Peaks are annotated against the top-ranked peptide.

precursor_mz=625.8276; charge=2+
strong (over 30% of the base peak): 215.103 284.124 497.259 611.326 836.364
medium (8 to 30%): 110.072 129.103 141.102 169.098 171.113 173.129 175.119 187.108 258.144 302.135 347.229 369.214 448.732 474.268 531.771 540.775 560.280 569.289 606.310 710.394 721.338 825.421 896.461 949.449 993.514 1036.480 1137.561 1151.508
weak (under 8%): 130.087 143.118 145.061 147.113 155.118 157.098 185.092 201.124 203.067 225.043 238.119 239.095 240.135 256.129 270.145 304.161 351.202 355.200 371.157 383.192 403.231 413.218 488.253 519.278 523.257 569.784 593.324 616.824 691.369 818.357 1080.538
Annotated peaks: 175.119 = y1 +R, 304.161 = y2 +E, 403.231 = y3 +V, 474.268 = y4 +A, 611.326 = y5 +H, 710.394 = y6 +V, 825.421 = y7 +D, 413.218 = y7^2, 896.461 = y8 +A, 448.732 = y8^2, 993.514 = y9 +P, 497.259 = y9^2, 1080.538 = y10 +S, 540.775 = y10^2, 1137.561 = y11 +G, 569.289 = y11^2, 171.113 = b2 +IG, 258.144 = b3 +S, 355.200 = b4 +P, 593.324 = y5-H2O, 488.253 = y9-H2O^2, 531.771 = y10-H2O^2, 560.280 = y11-H2O^2, 240.135 = b3-H2O, 523.257 = b6-H2O, 143.118 = a2, 616.824 = precursor-H2O^2, 141.102 = internal PA-CO, 145.061 = internal GS, 157.098 = internal SP-CO, 169.098 = internal PA, 185.092 = internal SP, 238.119 = internal SPA-H2O, 256.129 = internal SPA, 284.124 = internal PAD, 371.157 = internal SPAD, 383.192 = internal PADV, 110.072 = immonium H
Possible identities:
1) IGSPADVHAVER - secure
Formula: C53H87N17O18; Calculated mass: 1249.6415 Da; Precursor mass error: -0.7 ppm; Explained intensity: 63%; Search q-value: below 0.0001; Source protein: Citrate lyase beta subunit (citE, Q0REF5); Residues: 86-97; Residues whose order the peaks leave open: none
Likely co-fragmented peptide: VDSIDDSGDTVK, charge 2, m/z 625.79; its peaks: 147.113 = y1, 215.103 = b2, 302.135 = b3, 347.229 = y3, 519.278 = y5, 606.310 = y6, 721.338 = y7, 836.364 = y8, 949.449 = y9, 1036.480 = y10, 1151.508 = y11

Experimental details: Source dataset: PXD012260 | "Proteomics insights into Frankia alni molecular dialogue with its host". The sample was sourced from Frankia alni ACN14a. The sample: strain: ACN14a. Proteolysis: trypsin. The mass spectrometer used for acquisition was Q Exactive.